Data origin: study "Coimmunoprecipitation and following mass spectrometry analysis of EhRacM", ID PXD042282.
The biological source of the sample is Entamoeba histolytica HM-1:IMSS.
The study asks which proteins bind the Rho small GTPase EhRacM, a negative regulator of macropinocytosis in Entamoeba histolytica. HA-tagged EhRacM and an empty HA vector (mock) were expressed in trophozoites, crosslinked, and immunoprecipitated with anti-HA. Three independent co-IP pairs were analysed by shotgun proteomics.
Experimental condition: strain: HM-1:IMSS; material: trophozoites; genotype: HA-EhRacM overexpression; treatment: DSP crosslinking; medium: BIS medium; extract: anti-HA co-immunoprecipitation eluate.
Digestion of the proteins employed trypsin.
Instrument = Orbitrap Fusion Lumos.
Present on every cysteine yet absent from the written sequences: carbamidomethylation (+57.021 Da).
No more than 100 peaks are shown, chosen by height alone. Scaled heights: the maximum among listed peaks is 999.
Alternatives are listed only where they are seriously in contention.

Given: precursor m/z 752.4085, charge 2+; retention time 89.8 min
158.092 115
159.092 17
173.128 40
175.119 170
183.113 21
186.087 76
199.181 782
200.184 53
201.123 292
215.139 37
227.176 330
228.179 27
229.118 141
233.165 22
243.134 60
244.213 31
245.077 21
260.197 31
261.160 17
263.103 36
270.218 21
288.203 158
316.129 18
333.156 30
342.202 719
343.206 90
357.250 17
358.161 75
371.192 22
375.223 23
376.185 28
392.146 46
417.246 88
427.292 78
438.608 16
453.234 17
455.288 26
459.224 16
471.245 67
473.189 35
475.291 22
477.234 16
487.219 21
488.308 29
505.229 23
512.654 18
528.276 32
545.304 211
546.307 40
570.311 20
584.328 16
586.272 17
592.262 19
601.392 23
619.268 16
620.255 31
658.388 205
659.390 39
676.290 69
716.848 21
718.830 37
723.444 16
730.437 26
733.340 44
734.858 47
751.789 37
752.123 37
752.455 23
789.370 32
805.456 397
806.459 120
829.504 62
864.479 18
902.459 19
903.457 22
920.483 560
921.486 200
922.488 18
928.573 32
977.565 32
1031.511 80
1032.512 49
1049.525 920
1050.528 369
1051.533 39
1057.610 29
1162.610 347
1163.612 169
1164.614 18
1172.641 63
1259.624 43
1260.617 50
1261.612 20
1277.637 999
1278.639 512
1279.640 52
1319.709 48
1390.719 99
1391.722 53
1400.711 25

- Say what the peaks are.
  1277.637: y10+, 1049.525: y8+, 199.181: a2+, 342.202: b3+, 920.483: y7+, 1278.639: y10+ 13C, 805.456: y6+, 1050.528: y8+ 13C, 1162.610: y9+, 227.176: b2+, 201.123: int(LD-CO), 545.304: y4+, 658.388: y5+, 921.486: y7+ 13C, 175.119: y1+, 1163.612: y9+ 13C, 288.203: y2+, 229.118: int(LD), 806.459: y6+ 13C, 158.092: y1-NH3+, 1390.719: y11+, 343.206: b3+ 13C, 417.246: y3+, 1031.511: y8-H2O+, 427.292: a4+, 358.161: int(DIE), 471.245: int(LDIE), 243.134: int(IE), 200.184: a2+ 13C, 1391.722: y11+ 13C, 1279.640: y10+ 13C2, 1260.617: y10-NH3+, 1032.512: y8-H2O+ 13C, 392.146: int(EDF), 1259.624: y10-H2O+, 546.307: y4+ 13C, 1051.533: y8+ 13C2, 659.390: y5+ 13C, 215.139: int(IE-CO), 263.103: int(DF), 473.189: int(DIED), 528.276: y4-NH3+, 376.185: int(DFI), 228.179: b2+ 13C, 455.288: b4+, 505.229: int(IEDF), 371.192: int(IQE), 903.457: y7-NH3+, 233.165: int(FI-CO), 245.077: int(ED), 1261.612: y10-NH3+ 13C, 922.488: y7+ 13C2, 1164.614: y9+ 13C2, 261.160: int(FI), 584.328: b5+

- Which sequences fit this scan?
  LLDIEDFIQEIR - 99%